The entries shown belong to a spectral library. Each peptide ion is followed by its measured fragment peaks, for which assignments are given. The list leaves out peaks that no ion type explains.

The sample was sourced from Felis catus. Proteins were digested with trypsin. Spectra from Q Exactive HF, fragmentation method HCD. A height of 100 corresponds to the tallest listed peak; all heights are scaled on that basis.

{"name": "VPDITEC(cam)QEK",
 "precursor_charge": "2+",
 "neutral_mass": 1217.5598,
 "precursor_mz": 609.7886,
 "mz_values": [86.097,101.072,102.055,129.103,130.086,133.043,147.113,169.134,185.092,197.129,213.087,215.138,231.097,258.111,258.145,276.155,289.097,312.156,326.172,386.203,387.188,391.128,404.213,418.138,427.216,519.188,551.244,560.254,564.245,675.276,693.287,794.334,907.420,1004.431,1022.446,1119.505],
 "intensity_values": [26,8,5,15,9,4,14,20,28,10,100,2,4,2,6,4,9,17,17,5,6,5,5,6,4,2,4,22,24,5,17,53,29,2,38,9],
 "label": ["immonium L/I","immonium Q","immonium E","y1-H2O","y1-NH3","immonium C(cam)","y1","a2","int. PD-CO","b2","int. PD","int. IT","int. TE","int. QE","y2-H2O","y2","int. C(cam)Q","b3","int. PDI","y3-H2O","y3-NH3","int. TEC(cam)","y3","int. EC(cam)Q","int. PDIT","int. TEC(cam)Q","y9-H2O^2+","y9^2+","y4","y5-H2O","y5","y6","y7","y8-H2O","y8","y9"]}
Posterior probability: 0.99

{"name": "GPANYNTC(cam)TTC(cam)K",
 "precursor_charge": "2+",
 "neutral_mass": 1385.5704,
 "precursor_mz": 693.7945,
 "mz_values": [127.087,129.103,130.086,133.043,136.076,141.102,147.113,155.082,169.097,186.087,198.124,208.108,216.099,226.119,250.119,262.087,278.114,283.141,289.133,290.116,307.144,312.167,323.135,340.162,345.123,363.134,376.128,390.185,408.192,486.201,493.207,503.225,509.240,652.250,669.270,770.318,866.353,867.338,884.361,1030.408,1047.425,1144.446,1161.469,1215.479,1232.505],
 "intensity_values": [81,14,9,14,15,11,16,100,17,4,9,13,5,32,8,14,10,12,7,5,40,3,12,13,6,3,3,3,25,5,3,5,21,3,20,25,5,9,31,3,21,4,15,4,10],
 "label": ["a2","y1-H2O","y1-NH3","immonium C(cam)","immonium Y","int. PA-CO","y1","b2","int. PA","int. AN","a3","b3-H2O","int. NT","b3","int. NY-CO","int. TC(cam)","int. NY","int. PAN","y2-H2O","y2-NH3","y2","a4","b4-NH3","b4","int. TC(cam)T-H2O","int. TC(cam)T","int. NTC(cam)","y3-H2O","y3","b5-NH3","int. NYNT","b5","y4","y5-NH3","y5","y6","y7-H2O","y7-NH3","y7","y8-NH3","y8","y9-NH3","y9","y10-NH3","y10"]}
Posterior probability: 0.99